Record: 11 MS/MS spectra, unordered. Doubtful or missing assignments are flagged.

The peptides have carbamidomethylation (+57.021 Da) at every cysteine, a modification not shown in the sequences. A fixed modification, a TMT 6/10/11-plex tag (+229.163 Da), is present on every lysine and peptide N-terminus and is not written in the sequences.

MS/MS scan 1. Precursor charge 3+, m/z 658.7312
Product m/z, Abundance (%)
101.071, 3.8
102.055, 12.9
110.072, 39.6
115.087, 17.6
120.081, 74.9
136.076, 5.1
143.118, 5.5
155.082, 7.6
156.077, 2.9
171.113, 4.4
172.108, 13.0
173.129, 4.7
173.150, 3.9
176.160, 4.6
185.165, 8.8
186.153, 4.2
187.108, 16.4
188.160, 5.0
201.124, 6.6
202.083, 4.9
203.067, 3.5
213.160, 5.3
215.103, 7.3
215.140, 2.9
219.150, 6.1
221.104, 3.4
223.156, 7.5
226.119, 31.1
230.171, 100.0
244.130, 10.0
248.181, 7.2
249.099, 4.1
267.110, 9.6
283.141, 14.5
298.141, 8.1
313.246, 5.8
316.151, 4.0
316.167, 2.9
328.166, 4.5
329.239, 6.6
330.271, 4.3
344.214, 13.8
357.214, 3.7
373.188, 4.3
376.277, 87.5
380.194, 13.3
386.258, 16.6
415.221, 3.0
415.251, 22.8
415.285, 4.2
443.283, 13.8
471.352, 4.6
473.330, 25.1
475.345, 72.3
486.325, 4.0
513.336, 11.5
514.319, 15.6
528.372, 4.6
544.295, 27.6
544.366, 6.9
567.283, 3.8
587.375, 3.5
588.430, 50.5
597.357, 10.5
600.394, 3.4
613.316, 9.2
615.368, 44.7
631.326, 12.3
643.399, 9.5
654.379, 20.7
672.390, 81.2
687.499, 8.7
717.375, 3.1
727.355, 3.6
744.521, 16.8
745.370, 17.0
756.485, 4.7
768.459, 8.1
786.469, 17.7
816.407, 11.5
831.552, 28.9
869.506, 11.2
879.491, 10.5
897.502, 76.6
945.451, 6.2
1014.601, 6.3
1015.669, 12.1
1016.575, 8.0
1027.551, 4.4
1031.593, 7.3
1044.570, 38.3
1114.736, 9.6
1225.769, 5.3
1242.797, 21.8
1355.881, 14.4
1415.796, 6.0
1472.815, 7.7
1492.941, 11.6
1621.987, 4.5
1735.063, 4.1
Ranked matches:
  VNATGPQFVSGVIVK [0.99]
Protein's organism: Homo sapiens
Ion assignments: 230.171 -> tag ion; 376.277 -> y1; 672.390 -> b5; 897.502 -> b7; 120.081 -> imm F; 475.345 -> y2; 588.430 -> y3; 615.368 -> b4; 1044.570 -> b8; 226.119 -> internal-PQ; 831.552 -> y6; 654.379 -> b5-18; 744.521 -> y5; 187.108 -> internal-VS; 514.319 -> b3; 283.141 -> internal-GPQ; 443.283 -> b2; 869.506 -> a7; 597.357 -> b4-18; 879.491 -> b7-18; 244.130 -> internal-VSG; 185.165 -> internal-VI-28; 687.499 -> y4; 1016.575 -> a8; 155.082 -> internal-GP; 329.239 -> b1; 213.160 -> internal-VI; 1027.551 -> b8-17; 373.188 -> internal-PQF; 415.285 -> a2; 486.325 -> a3; 101.071 -> imm Q; 357.214 -> internal-SGVI; 587.375 -> a4

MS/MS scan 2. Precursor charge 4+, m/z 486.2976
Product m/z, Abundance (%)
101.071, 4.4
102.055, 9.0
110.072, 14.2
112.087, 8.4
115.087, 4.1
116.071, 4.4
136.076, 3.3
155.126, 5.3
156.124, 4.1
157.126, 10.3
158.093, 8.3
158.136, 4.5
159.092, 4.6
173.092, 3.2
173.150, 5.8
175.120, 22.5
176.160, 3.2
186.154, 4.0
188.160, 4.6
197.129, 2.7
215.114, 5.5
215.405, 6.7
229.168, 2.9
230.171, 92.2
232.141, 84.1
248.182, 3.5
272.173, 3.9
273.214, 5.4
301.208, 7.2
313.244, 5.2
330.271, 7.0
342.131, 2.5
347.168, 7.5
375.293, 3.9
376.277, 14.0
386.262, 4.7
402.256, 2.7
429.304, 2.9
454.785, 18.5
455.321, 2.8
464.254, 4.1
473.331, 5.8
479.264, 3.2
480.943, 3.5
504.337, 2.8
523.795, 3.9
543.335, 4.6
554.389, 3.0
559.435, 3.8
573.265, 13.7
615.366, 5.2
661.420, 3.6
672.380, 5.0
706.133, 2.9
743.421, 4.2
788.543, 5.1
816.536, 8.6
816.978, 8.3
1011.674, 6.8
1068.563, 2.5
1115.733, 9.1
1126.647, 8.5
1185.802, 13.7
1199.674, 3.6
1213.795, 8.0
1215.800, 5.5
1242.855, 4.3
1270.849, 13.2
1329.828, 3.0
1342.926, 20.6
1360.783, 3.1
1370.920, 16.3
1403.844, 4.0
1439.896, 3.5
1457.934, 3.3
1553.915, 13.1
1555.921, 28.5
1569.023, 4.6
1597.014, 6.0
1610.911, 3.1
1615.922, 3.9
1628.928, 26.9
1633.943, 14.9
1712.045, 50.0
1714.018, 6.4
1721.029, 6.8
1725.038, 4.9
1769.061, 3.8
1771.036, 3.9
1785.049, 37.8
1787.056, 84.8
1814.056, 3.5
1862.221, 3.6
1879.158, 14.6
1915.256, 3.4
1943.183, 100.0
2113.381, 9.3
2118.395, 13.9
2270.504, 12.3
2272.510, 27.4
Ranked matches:
  ATGKPKVPEDGR [0.99]
Protein's organism: Homo sapiens
Ion assignments: 230.171 -> tag ion; 232.141 -> y2; 175.120 -> y1; 573.265 -> y5; 1270.849 -> b6; 102.055 -> imm E; 816.536 -> b4; 1126.647 -> y8; 112.087 -> imm R-17; 158.093 -> y1-17; 347.168 -> y3; 301.208 -> b1; 215.114 -> y2-17; 273.214 -> a1; 788.543 -> a4; 1242.855 -> a6; 402.256 -> b2

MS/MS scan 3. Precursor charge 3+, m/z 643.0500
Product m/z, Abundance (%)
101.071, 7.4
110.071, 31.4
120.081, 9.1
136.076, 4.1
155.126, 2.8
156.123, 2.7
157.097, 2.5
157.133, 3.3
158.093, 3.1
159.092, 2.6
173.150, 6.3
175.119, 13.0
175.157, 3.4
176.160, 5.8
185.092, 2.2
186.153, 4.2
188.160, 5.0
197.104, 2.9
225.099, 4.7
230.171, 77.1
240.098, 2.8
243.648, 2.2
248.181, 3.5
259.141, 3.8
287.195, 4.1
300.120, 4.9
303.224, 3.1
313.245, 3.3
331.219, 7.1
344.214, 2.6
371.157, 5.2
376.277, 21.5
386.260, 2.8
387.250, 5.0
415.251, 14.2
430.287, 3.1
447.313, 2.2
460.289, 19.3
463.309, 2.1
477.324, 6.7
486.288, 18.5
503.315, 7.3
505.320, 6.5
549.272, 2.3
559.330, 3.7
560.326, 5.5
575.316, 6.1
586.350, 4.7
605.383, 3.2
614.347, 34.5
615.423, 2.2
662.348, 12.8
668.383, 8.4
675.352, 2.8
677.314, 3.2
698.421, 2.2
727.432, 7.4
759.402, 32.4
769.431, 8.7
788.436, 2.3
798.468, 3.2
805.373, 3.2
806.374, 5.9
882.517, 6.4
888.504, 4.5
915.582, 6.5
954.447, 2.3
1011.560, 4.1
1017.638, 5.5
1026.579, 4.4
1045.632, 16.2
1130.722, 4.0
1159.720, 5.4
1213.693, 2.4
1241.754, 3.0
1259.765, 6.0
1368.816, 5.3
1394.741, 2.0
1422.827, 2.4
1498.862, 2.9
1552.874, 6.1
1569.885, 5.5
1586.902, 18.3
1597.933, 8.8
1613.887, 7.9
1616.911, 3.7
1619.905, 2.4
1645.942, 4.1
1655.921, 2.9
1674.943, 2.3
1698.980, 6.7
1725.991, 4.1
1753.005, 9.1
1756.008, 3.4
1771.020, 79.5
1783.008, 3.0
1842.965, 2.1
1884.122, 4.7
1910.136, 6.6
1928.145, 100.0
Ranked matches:
  TVEKELTYEK [0.90]
Protein's organism: Homo sapiens
Ion assignments: 230.171 -> tag ion; 376.277 -> y1; 1045.632 -> b5; 769.431 -> y4; 668.383 -> y3; 331.219 -> b1; 505.320 -> y2; 882.517 -> y5; 1259.765 -> b7; 1017.638 -> a5; 1368.816 -> y7; 1011.560 -> y6; 136.076 -> imm Y; 559.330 -> b3; 430.287 -> b2; 303.224 -> a1; 1241.754 -> b7-18; 1422.827 -> b8

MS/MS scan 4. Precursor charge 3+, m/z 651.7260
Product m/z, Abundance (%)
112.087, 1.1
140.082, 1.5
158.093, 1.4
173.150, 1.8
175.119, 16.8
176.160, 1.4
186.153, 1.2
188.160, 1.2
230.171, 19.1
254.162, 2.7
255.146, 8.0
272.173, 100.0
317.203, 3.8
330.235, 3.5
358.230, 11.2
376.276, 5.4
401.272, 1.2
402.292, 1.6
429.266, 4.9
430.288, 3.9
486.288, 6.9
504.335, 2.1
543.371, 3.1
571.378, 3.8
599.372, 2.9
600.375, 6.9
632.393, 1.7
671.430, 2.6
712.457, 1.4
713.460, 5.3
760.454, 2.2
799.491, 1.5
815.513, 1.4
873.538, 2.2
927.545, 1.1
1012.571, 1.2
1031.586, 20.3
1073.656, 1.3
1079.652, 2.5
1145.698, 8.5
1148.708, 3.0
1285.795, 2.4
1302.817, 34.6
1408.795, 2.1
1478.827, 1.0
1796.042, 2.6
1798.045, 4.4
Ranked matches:
  TVKYEAAGEAVK [0.80]
Ion assignments: 230.171 -> tag ion; 376.276 -> y1; 430.288 -> b2; 1079.652 -> b5; 402.292 -> a2; 1478.827 -> b10

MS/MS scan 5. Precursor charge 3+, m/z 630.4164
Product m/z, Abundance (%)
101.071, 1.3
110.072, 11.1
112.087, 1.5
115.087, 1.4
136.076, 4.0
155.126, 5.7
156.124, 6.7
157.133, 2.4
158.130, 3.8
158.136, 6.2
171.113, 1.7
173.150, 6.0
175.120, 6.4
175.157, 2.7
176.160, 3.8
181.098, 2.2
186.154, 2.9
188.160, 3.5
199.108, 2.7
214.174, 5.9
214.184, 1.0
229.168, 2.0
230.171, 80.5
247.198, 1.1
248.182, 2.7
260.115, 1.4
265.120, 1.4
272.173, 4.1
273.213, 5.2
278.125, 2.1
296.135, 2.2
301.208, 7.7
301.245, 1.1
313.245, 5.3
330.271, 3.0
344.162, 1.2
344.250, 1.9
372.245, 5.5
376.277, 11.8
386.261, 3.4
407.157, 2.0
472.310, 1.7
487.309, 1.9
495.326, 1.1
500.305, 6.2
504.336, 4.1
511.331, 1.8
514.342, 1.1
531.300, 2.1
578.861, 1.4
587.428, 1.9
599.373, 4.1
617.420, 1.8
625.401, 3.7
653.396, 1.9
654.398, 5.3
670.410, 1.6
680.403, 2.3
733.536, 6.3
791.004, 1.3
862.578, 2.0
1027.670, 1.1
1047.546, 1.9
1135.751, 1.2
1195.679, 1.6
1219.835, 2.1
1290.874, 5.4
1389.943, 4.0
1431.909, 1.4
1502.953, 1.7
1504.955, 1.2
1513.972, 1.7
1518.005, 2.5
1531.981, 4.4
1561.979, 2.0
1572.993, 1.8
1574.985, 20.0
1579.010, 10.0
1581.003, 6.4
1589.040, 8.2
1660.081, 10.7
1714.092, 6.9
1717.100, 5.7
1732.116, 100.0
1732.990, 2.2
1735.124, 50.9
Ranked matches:
  AAQVAKEKK [0.99]
Protein's organism: Homo sapiens
Ion assignments: 230.171 -> tag ion; 376.277 -> y1; 1589.040 -> y8; 301.208 -> b1; 733.536 -> y2; 500.305 -> b3; 372.245 -> b2; 1290.874 -> y5; 273.213 -> a1; 599.373 -> b4; 1389.943 -> y6; 1518.005 -> y7; 1219.835 -> y4; 862.578 -> y3; 344.250 -> a2; 1513.972 -> b8; 472.310 -> a3; 670.410 -> b5; 578.861 -> b7^2; 101.071 -> imm Q; 514.342 -> b6^2; 1027.670 -> b6

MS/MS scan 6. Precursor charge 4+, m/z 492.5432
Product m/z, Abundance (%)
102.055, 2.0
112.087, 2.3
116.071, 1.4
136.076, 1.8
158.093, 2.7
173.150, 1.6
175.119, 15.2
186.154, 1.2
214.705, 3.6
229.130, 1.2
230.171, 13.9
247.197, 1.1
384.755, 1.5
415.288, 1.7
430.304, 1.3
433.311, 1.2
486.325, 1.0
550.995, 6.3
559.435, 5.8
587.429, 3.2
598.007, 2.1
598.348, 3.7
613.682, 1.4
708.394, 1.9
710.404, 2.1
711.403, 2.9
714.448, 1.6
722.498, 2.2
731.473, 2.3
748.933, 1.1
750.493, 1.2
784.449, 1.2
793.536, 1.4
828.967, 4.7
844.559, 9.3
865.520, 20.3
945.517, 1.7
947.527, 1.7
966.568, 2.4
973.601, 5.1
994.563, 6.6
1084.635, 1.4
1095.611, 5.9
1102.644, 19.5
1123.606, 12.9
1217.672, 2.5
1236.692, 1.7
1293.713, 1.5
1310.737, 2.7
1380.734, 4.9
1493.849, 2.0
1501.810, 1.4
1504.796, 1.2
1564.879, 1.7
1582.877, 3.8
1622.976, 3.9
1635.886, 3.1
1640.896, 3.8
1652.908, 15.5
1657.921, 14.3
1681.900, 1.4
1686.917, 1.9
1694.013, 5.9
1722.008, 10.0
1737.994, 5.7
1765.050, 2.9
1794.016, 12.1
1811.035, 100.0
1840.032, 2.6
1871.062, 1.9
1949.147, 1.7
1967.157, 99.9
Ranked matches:
  KYDEELGKAAR [0.99]
Protein's organism: Homo sapiens
Ion assignments: 1967.157 -> precursor; 865.520 -> b3; 1102.644 -> y8; 175.119 -> y1; 230.171 -> tag ion; 1123.606 -> b5; 1722.008 -> b9; 844.559 -> y6; 994.563 -> b4; 550.995 -> b8^3; 1694.013 -> a9; 1095.611 -> a5; 559.435 -> a1; 973.601 -> y7; 1380.734 -> y10; 598.348 -> b10^3; 587.429 -> b1; 158.093 -> y1-17; 1217.672 -> y9; 966.568 -> a4; 731.473 -> y5; 112.087 -> imm R-17; 722.498 -> a2; 102.055 -> imm E; 136.076 -> imm Y; 1236.692 -> b6; 714.448 -> y5-17; 1293.713 -> b7; 1084.635 -> y8-18; 750.493 -> b2; 229.130 -> y2-17; 486.325 -> internal-GKA

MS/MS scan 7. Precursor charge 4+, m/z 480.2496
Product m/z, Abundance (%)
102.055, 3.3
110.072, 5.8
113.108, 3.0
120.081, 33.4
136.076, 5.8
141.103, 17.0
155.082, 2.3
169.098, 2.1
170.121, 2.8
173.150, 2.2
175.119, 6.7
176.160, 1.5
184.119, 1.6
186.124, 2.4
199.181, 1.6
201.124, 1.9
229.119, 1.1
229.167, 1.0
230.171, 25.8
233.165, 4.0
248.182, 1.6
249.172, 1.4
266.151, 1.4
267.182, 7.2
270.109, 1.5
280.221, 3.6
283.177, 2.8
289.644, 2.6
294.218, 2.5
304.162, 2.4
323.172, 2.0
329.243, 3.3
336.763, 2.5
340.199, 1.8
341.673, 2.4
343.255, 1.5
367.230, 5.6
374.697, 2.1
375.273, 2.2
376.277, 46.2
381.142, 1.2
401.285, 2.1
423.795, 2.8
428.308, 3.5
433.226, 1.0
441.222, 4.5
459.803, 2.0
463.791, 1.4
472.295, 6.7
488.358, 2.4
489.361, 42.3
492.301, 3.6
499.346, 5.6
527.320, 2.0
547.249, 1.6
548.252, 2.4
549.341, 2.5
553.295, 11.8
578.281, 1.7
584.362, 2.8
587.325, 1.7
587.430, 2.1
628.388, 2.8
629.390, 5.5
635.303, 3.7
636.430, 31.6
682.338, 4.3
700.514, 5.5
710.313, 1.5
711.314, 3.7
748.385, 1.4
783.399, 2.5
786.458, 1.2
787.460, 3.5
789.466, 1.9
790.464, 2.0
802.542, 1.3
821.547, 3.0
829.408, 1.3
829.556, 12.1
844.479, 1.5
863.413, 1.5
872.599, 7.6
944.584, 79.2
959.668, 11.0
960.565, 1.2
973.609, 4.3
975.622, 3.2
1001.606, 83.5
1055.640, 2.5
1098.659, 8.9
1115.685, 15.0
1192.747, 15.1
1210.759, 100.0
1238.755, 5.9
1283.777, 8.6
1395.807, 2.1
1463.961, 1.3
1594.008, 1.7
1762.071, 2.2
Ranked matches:
  HADEFLLDLGHHER [0.90]
Protein's organism: Homo sapiens
Ion assignments: 120.081 -> imm F; 230.171 -> tag ion; 553.295 -> b3; 175.119 -> y1; 110.072 -> imm H; 367.230 -> b1; 441.222 -> y3; 682.338 -> b4; 635.303 -> y5; 102.055 -> imm E; 289.644 -> y4^2; 304.162 -> y2; 341.673 -> b4^2; 374.697 -> y6^2; 578.281 -> y4; 184.119 -> b1^2; 863.413 -> y7; 748.385 -> y6; 829.408 -> b5

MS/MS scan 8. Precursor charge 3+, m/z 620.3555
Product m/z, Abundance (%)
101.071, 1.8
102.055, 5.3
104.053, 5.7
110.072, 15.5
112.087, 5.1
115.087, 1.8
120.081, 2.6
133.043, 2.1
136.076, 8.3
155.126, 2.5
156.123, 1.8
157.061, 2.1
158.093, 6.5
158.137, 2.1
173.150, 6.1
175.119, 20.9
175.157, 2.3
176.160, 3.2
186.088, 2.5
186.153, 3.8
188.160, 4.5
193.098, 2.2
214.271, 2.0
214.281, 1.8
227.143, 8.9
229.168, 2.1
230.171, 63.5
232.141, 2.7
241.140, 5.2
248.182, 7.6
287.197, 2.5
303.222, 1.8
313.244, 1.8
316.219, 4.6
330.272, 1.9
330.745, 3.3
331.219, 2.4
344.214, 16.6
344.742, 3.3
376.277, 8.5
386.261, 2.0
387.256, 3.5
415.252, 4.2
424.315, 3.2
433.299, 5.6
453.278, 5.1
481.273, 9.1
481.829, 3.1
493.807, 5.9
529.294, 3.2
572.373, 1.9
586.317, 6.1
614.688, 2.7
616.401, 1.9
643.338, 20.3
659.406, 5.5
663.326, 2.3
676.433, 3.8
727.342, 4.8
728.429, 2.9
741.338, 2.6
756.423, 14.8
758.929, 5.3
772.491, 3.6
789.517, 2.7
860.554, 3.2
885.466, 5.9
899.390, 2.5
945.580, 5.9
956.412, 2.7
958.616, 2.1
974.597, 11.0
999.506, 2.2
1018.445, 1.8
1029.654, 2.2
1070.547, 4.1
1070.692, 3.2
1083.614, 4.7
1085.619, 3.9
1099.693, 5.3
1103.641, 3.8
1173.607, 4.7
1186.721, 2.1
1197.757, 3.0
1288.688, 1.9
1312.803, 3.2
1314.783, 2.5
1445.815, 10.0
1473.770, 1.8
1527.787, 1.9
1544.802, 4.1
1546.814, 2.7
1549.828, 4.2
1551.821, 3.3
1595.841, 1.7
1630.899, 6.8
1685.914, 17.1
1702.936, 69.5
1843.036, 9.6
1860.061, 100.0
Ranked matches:
  NAGGGGLENALSKGR [0.99]
Protein's organism: Homo sapiens
Ion assignments: 230.171 -> tag ion; 175.119 -> y1; 643.338 -> b6; 344.214 -> b1; 756.423 -> b7; 974.597 -> y7; 158.093 -> y1-17; 586.317 -> b5; 885.466 -> b8; 659.406 -> y4-17; 102.055 -> imm E; 112.087 -> imm R-17; 316.219 -> a1; 415.252 -> b2; 1070.547 -> b10; 1103.641 -> y8; 676.433 -> y4; 772.491 -> y5-17; 387.256 -> a2; 529.294 -> b4; 860.554 -> y6; 728.429 -> a7; 232.141 -> y2; 789.517 -> y5; 186.088 -> internal-AGG; 999.506 -> b9; 386.261 -> y5-18^2; 572.373 -> y3-17

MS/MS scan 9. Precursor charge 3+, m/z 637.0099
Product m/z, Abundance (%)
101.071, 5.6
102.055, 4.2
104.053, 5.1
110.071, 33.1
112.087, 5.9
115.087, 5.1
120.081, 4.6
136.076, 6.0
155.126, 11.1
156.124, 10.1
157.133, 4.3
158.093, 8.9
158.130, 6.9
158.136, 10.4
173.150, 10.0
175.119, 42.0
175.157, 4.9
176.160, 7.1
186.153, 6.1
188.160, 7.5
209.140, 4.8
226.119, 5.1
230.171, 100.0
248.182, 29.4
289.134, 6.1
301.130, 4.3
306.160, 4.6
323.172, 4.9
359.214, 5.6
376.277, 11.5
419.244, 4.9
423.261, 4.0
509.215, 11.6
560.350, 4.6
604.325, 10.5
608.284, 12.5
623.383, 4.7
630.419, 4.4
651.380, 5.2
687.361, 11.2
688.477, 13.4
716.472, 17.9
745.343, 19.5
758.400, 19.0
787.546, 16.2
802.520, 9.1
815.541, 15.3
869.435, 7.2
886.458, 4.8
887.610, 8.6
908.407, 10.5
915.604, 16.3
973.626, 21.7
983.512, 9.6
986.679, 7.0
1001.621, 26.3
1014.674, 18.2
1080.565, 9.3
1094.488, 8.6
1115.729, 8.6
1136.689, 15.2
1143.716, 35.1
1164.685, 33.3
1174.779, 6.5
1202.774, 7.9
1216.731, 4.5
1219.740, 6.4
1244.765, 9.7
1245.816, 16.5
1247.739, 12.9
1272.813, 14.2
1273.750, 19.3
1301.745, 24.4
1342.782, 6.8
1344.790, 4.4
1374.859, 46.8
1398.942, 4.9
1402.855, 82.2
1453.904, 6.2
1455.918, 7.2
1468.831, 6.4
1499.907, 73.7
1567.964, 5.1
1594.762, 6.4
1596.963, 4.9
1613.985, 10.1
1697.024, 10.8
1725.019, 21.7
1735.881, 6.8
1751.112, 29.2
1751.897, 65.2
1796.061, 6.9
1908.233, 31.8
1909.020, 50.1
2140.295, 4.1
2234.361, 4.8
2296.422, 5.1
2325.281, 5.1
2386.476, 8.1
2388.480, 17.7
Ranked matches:
  EKVWYHVCSSR [0.99]
Protein's organism: Homo sapiens
Ion assignments: 230.171 -> tag ion; 1909.020 -> precursor; 175.119 -> y1; 1164.685 -> b5; 110.071 -> imm H; 1001.621 -> b4; 1301.745 -> b6; 973.626 -> a4; 745.343 -> y6; 1273.750 -> a6; 716.472 -> b2; 787.546 -> a3; 815.541 -> b3; 1136.689 -> a5; 688.477 -> a2; 608.284 -> y5; 509.215 -> y4; 908.407 -> y7; 158.093 -> y1-17; 1094.488 -> y8; 136.076 -> imm Y; 112.087 -> imm R-17; 359.214 -> b1; 651.380 -> b6^2; 102.055 -> imm E

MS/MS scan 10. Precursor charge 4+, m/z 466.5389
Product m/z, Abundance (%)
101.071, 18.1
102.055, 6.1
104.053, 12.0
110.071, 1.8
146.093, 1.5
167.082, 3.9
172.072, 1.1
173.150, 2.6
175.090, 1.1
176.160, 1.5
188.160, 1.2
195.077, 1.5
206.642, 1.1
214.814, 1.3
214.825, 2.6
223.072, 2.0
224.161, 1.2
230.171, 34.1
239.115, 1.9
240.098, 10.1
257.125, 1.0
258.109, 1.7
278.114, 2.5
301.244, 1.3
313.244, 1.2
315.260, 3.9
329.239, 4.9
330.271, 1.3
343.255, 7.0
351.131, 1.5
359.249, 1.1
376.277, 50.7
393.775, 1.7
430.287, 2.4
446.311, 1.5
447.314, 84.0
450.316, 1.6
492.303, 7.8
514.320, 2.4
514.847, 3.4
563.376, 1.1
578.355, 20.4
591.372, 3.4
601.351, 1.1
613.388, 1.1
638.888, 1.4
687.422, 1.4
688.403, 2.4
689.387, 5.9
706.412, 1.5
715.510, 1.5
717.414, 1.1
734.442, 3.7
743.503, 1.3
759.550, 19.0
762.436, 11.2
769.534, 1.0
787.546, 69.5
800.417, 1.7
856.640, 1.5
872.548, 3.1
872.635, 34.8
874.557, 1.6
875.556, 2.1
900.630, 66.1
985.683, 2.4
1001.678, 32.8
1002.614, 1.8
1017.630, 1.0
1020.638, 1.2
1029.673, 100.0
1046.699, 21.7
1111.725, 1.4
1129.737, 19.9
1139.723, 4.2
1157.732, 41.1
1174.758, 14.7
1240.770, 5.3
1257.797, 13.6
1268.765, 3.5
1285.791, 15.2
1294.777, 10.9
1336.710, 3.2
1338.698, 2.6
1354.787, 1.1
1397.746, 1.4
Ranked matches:
  ISKLEQQMAK [0.99]
Protein's organism: Homo sapiens
Ion assignments: 1029.673 -> b5; 447.314 -> y2; 787.546 -> b3; 900.630 -> b4; 376.277 -> y1; 1157.732 -> b6; 872.635 -> a4; 230.171 -> tag ion; 1001.678 -> a5; 578.355 -> y3; 1129.737 -> a6; 759.550 -> a3; 101.071 -> imm Q; 1285.791 -> b7; 1257.797 -> a7; 104.053 -> imm M; 240.098 -> internal-EQ-18; 343.255 -> b1; 102.055 -> imm E; 689.387 -> y4-17; 1139.723 -> b6-18; 315.260 -> a1; 1268.765 -> b7-17; 688.403 -> y4-18; 430.287 -> b2; 258.109 -> internal-EQ; 706.412 -> y4; 687.422 -> internal-SKLE; 224.161 -> y2^2; 359.249 -> y1-17; 257.125 -> internal-QQ; 769.534 -> b3-18

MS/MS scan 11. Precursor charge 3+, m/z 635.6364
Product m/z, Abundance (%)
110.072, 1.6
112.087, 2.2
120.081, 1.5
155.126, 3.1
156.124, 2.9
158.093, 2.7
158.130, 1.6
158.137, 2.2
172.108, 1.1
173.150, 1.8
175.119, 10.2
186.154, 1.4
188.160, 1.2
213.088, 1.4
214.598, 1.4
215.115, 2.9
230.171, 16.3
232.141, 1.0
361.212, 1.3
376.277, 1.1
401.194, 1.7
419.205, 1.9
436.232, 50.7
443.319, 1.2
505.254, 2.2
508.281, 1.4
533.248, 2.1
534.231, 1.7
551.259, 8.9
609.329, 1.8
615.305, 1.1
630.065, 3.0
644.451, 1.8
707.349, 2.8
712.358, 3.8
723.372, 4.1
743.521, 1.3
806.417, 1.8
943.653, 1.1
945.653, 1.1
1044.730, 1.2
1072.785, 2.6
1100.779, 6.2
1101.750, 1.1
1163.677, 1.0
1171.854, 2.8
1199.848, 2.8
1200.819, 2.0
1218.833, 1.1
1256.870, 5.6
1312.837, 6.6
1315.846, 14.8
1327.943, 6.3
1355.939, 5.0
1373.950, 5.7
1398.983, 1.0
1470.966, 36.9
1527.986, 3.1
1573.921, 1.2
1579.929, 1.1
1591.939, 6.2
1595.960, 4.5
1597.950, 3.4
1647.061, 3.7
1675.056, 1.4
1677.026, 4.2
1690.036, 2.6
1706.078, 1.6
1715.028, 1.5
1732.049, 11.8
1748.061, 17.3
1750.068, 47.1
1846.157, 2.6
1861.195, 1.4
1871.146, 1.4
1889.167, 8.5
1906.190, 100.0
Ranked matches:
  MFTNPDNGSPAMTHR [0.90]
Protein's organism: Homo sapiens
Ion assignments: 230.171 -> tag ion; 175.119 -> y1; 723.372 -> b4; 712.358 -> y6; 158.093 -> y1-17; 112.087 -> imm R-17; 609.329 -> b3; 110.072 -> imm H; 120.081 -> imm F; 508.281 -> b2; 361.212 -> b1; 615.305 -> y5

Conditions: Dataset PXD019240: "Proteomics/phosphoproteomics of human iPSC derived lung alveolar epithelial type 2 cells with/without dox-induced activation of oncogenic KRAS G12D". Sample origin: Homo sapiens. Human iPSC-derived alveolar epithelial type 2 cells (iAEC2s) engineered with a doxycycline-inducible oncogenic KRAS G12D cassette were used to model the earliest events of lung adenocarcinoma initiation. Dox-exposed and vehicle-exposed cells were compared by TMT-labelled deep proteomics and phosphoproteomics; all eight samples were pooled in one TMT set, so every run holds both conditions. The digest was prepared with trypsin. Instrument = Q Exactive HF-X. The software merged each recognised isotope cluster into one peak at charge 1.